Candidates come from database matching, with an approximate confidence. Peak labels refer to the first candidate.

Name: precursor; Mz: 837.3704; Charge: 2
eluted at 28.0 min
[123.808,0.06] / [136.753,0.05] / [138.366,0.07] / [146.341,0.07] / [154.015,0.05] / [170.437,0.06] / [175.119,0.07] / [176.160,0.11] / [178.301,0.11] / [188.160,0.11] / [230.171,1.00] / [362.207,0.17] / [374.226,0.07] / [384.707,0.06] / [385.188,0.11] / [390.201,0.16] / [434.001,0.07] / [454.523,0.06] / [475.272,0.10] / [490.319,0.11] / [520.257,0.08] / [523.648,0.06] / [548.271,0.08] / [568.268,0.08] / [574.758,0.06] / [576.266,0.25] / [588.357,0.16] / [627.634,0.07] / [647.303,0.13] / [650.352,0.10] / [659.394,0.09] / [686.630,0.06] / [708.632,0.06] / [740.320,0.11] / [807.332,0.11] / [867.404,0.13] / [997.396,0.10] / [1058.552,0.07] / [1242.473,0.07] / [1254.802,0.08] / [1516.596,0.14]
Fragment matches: y3 +GGK(tmt) 490.319, y4 +C(cam) 650.352, y6 +GC(cam) 867.404, b1 +(tmt)-C(cam) 390.201, b3 +GE 576.266, b4 +A 647.303, b5 +C(cam) 807.332, a1 362.207, a3 548.271, cleaved tag 230.171
Leading candidate: (tmt)-C(cam)GEAC(cam)GC(cam)C(cam)GGK(tmt)
Match confidence: very strong
Alternatives: none
Modified residues: a TMT 6/10/11-plex tag on the N-terminus, carbamidomethylation on C1, carbamidomethylation on C5, carbamidomethylation on C7, carbamidomethylation on C8 and a TMT 6/10/11-plex tag on K11
Molecular formula: C58[13C]8H110N18[15N]2O22S4
Theoretical neutral mass: 1672.7195 Da
Backbone bonds with an ion: 6 of 10
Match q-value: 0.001
Precursor neutral mass: 1672.726 Da

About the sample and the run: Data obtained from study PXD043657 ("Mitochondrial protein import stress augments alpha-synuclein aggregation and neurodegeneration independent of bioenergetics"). The sample was prepared from Mus musculus. Conditions of this sample: material: spinal cord, Triton X-100 insoluble fraction; extract: 0.5% Triton X-100 insoluble fraction. The enzyme used for digestion was trypsin. Data acquired on Orbitrap Fusion Lumos.